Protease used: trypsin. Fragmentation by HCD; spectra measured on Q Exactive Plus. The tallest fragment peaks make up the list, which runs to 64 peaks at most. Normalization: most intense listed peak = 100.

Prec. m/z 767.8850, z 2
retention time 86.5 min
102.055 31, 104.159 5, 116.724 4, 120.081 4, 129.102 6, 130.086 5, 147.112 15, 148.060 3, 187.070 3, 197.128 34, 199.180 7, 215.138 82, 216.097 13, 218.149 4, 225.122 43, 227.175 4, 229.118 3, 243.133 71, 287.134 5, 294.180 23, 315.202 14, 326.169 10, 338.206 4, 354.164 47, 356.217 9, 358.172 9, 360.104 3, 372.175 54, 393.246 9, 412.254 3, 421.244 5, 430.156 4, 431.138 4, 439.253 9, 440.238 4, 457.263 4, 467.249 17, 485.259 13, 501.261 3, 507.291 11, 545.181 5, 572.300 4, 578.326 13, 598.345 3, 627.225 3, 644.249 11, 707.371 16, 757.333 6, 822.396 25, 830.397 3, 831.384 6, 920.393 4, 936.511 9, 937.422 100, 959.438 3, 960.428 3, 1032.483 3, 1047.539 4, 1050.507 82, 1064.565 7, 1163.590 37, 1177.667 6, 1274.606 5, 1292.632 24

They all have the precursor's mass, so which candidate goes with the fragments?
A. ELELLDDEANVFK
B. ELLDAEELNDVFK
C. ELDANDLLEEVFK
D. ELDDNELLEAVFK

A

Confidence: high, 99%
Explained peaks:
  937.422 y8
  1050.507 y9
  215.138 a2
  243.133 b2
  372.175 b3
  354.164 b3-H2O
  225.122 b2-H2O
  1163.590 y10
  102.055 a1
  822.396 y7
  1292.632 y11
  294.180 y2
  467.249 b4-H2O
  707.371 y6
  147.112 y1
  578.326 y5
  485.259 b4
  507.291 y4
  356.217 int LEL
  393.246 y3
  199.180 int LL-CO
  129.102 y1-H2O
  130.086 y1-NH3
  227.175 int LL
  431.138 int DDEA
  457.263 a4
  120.081 immonium F
  430.156 int DEAN
  338.206 int LEL-H2O
  920.393 y8-NH3
  360.104 int DDE
  598.345 b5
  229.118 int LD
Likely also present: NTAALQGNITFSVAK (2+), giving b2 216.097, y2 218.149, b3 287.134, b4 358.172, y9 936.511, y10 1064.565